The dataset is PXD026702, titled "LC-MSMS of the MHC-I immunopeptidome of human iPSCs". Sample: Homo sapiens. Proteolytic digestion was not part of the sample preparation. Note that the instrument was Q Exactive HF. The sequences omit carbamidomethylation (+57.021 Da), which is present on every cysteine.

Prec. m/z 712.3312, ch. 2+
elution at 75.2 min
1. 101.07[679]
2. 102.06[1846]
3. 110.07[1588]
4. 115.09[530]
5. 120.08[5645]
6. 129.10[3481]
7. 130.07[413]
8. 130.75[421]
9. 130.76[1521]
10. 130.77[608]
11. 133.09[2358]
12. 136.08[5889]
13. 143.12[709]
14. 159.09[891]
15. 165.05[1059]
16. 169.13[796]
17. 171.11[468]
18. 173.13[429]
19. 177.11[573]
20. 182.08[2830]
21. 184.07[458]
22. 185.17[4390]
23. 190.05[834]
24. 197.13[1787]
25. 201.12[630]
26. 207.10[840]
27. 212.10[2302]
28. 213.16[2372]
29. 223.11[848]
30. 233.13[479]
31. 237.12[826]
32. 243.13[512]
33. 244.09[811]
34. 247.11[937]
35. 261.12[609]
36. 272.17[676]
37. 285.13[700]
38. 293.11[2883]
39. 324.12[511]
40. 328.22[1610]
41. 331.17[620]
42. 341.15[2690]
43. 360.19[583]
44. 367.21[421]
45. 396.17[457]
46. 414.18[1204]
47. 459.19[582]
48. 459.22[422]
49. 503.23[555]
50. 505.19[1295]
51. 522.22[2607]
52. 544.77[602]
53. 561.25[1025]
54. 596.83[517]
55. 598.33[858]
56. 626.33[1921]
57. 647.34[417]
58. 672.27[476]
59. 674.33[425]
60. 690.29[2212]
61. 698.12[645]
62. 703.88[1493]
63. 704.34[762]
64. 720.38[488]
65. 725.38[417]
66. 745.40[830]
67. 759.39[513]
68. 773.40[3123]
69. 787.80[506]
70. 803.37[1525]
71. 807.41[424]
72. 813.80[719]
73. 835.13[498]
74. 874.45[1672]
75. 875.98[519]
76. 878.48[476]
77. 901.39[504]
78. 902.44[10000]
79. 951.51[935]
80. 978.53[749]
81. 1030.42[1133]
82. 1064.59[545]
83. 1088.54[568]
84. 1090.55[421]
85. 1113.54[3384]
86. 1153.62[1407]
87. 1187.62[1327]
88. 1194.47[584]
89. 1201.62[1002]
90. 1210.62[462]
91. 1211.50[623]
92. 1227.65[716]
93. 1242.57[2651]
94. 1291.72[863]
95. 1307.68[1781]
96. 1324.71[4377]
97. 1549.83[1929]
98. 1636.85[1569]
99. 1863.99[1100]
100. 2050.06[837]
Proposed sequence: VLEFHFEPNEY 99%
Mods: none | Theoretical neutral mass: 1422.6456 Da | Explained intensity: 47% | Protein: Nucleosome assembly protein 1-like 1 (NAP1L1, P55209) | Position in protein: 213-223 | Protein's organism: Homo sapiens
Peak identities:
| m/z | ion |
|---|---|
| 102.06 | imm E |
| 110.07 | imm H |
| 120.08 | imm F |
| 136.08 | imm Y |
| 182.08 | y(1) |
| 185.17 | a(2) |
| 213.16 | b(2) |
| 293.11 | y(2)-H2O |
| 341.15 | int EPN |
| 396.17 | int EFH-H2O |
| 414.18 | int EFH |
| 505.19 | y(4)-NH3 |
| 522.22 | y(4) |
| 561.25 | int EFHF |
| 598.33 | a(5) |
| 626.33 | b(5) |
| 745.40 | a(6) |
| 773.40 | b(6) |
| 874.45 | a(7) |
| 902.44 | b(7) |
| 1113.54 | b(9) |
| 1194.47 | y(9)-NH3 |
| 1211.50 | y(9) |
| 1242.57 | b(10) |